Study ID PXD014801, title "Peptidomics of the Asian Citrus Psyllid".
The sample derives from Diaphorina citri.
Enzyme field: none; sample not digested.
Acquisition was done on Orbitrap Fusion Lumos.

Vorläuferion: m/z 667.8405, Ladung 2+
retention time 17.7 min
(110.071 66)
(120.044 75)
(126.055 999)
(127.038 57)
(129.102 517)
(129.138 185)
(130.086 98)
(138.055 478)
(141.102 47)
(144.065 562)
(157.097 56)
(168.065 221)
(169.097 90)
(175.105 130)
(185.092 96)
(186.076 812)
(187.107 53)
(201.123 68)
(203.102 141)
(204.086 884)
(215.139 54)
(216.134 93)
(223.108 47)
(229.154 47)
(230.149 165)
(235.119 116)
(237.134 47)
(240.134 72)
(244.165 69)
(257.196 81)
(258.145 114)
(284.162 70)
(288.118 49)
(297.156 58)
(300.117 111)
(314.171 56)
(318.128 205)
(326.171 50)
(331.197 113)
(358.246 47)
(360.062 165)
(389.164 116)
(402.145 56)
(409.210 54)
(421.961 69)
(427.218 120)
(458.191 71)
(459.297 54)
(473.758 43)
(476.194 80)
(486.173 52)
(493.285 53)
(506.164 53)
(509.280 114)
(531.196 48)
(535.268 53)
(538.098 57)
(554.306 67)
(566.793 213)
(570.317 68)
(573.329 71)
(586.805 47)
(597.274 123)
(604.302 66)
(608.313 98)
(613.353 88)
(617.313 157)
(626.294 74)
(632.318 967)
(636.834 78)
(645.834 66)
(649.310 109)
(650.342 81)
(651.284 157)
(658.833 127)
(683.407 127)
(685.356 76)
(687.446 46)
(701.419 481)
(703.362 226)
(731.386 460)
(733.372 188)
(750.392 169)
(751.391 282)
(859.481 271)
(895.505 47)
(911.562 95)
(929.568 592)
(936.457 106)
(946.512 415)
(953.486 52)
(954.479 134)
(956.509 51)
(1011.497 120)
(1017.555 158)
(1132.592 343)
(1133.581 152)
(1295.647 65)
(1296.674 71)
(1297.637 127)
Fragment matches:
- 535.268: y4
- 632.318: y5 +P
- 731.386: y6 +V
- 859.481: y7 +K
- 946.512: y8 +S
- 473.758: y8^2+
- 1017.555: y9 +A
- 509.280: y9^2+
- 1132.592: y10 +D
- 566.793: y10^2+
- 617.313: y11^2+ +T
- 203.102: b2 +TT
- 318.128: b3 +D
- 389.164: b4 +A
- 476.194: b5 +S
- 604.302: b6 +K
- 703.362: b7 +V
- 956.509: b9 +PR
- 608.313: b11^2+ +QM
- 185.092: b2-H2O
- 300.117: b3-H2O
- 458.191: b5-H2O
- 685.356: b7-H2O
- 175.105: a2
- 658.833: p-H2O^2+
- 288.118: TDA internal
Top candidate: TTDASKVPRQMT (near certain, 99%)
Modified residues: none | Theoretical neutral mass: 1333.6660 Da | Intensity explained: 30% | Bond coverage: 10 of 11 | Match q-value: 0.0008 | Organism: Diaphorina citri | Residues whose order the peaks leave open: Q10-M11